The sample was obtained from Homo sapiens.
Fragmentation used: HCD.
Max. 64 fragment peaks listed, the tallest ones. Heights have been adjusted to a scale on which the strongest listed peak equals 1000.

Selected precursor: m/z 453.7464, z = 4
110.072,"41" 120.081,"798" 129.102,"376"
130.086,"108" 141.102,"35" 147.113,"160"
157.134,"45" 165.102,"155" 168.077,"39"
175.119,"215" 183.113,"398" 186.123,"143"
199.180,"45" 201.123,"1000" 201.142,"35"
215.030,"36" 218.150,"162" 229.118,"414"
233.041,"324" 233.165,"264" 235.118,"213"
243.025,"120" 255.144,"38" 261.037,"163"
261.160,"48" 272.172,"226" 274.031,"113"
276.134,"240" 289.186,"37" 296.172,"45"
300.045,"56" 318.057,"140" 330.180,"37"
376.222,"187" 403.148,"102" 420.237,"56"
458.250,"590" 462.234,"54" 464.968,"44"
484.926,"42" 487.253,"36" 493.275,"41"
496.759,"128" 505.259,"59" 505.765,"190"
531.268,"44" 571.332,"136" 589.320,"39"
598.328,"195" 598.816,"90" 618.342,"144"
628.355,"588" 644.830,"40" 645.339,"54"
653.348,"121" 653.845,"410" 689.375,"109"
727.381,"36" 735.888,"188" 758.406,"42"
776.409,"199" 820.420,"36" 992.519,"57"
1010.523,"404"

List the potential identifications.
LDLFQGKPHSALESAAK
ID confidence: confident, 99%

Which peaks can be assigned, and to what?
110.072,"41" [imm H] 120.081,"798" [imm F] 129.102,"376" [y1-H2O]
130.086,"108" [y1-NH3] 141.102,"35" [?] 147.113,"160" [y1]
157.134,"45" [?] 165.102,"155" [?] 168.077,"39" [?]
175.119,"215" [?] 183.113,"398" [?] 186.123,"143" [int GK]
199.180,"45" [?] 201.123,"1000" [a2] 201.142,"35" [?]
215.030,"36" [?] 218.150,"162" [y2] 229.118,"414" [b2]
233.041,"324" [?] 233.165,"264" [int LF-CO] 235.118,"213" [int PH]
243.025,"120" [?] 255.144,"38" [?] 261.037,"163" [?]
261.160,"48" [int LF] 272.172,"226" [?] 274.031,"113" [?]
276.134,"240" [int FQ] 289.186,"37" [y3] 296.172,"45" [?]
300.045,"56" [?] 318.057,"140" [?] 330.180,"37" [?]
376.222,"187" [y4] 403.148,"102" [?] 420.237,"56" [int GKPH]
458.250,"590" [?] 462.234,"54" [?] 464.968,"44" [?]
484.926,"42" [?] 487.253,"36" [y5-H2O] 493.275,"41" [?]
496.759,"128" [y10-H2O²⁺] 505.259,"59" [y5] 505.765,"190" [y10²⁺]
531.268,"44" [?] 571.332,"136" [?] 589.320,"39" [y12-H2O²⁺]
598.328,"195" [y12²⁺] 598.816,"90" [?] 618.342,"144" [y6]
628.355,"588" [?] 644.830,"40" [?] 645.339,"54" [?]
653.348,"121" [y13-H2O²⁺] 653.845,"410" [y13-NH3²⁺] 689.375,"109" [y7]
727.381,"36" [y14-NH3²⁺] 735.888,"188" [y14²⁺] 758.406,"42" [y8-H2O]
776.409,"199" [y8] 820.420,"36" [?] 992.519,"57" [y10-H2O]
1010.523,"404" [y10]